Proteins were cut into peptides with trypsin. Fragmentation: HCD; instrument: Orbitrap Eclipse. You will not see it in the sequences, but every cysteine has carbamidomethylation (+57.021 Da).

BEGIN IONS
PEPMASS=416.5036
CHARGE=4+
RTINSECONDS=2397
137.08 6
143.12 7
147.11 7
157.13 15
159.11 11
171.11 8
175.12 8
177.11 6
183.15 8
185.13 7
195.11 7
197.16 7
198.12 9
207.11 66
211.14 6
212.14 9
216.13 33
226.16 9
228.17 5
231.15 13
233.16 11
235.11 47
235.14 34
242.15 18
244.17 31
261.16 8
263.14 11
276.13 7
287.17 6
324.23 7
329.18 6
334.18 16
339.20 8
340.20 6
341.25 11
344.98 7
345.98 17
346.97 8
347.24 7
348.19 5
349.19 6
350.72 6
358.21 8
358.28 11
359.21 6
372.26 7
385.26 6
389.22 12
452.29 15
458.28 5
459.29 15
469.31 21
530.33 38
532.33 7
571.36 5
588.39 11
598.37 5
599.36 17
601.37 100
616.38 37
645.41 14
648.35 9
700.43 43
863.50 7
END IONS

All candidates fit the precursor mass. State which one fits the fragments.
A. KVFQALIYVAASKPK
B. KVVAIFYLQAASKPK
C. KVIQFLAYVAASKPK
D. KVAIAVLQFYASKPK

Option: C; peptide: KVIQFLAYVAASKPK.

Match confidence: 0.99
Explained peaks:
143.12 → internal VA-CO
147.11 → y1
157.13 → internal LA-CO
171.11 → internal VA
185.13 → internal LA
198.12 → internal SK-H2O
207.11 → internal AY-CO
211.14 → b2-NH3
216.13 → internal SK
226.16 → b4-H2O^2
228.17 → b2
233.16 → internal FL-CO
235.11 → internal AY
235.14 → internal YV-CO
242.15 → internal IQ
244.17 → y2
261.16 → internal FL
263.14 → internal YV
276.13 → internal QF
287.17 → internal ASK
324.23 → b3-NH3
329.18 → internal VAAS
334.18 → internal AYV
341.25 → b3
348.19 → internal LAY
350.72 → y7^2
358.21 → internal AASK
372.26 → y3
389.22 → internal IQF
452.29 → b4-NH3
459.29 → y4
469.31 → b4
530.33 → y5
588.39 → a5
598.37 → b5-H2O
599.36 → b5-NH3
601.37 → y6
616.38 → b5
700.43 → y7
863.50 → y8